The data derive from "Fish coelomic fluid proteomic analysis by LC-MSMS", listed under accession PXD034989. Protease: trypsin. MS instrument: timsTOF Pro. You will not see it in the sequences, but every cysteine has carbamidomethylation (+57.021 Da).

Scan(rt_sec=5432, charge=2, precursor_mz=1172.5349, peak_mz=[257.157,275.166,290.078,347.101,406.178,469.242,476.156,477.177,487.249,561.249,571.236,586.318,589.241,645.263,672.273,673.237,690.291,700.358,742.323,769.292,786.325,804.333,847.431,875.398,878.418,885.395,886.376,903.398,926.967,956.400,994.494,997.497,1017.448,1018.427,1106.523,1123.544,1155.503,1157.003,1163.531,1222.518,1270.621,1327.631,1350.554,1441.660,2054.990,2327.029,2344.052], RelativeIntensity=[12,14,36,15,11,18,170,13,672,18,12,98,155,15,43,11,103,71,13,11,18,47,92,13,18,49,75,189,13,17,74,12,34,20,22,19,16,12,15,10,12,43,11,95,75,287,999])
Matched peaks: 2344.052 [precursor]; 487.249 [y4]; 903.398 [b7]; 476.156 [b3]; 589.241 [b4]; 690.291 [b5]; 586.318 [y5]; 1441.660 [y12]; 847.431 [y7]; 2054.990 [y17]; 886.376 [b7-NH3]; 994.494 [y8]; 700.358 [y6]; 885.395 [b7-H2O]; 804.333 [b6]; 672.273 [b5-H2O]; 1327.631 [y11]; 290.078 [b2]; 1017.448 [b8]; 1106.523 [y9-NH3]; 1123.544 [y9]; 561.249 [a4]; 469.242 [y4-H2O]; 786.325 [b6-H2O]; 878.418 [y15²⁺]; 1163.531 [precursor-H2O²⁺]; 571.236 [b4-H2O]; 257.157 [y2-H2O]; 1270.621 [y10]; 1350.554 [b11]
Possible identities: {"CEWITNVNGFEFFNVPDQK": "99%"}
Modified residues: only the fixed ones | Chemical formula: C107H150N26O32S | Observed mass: 2343.055 Da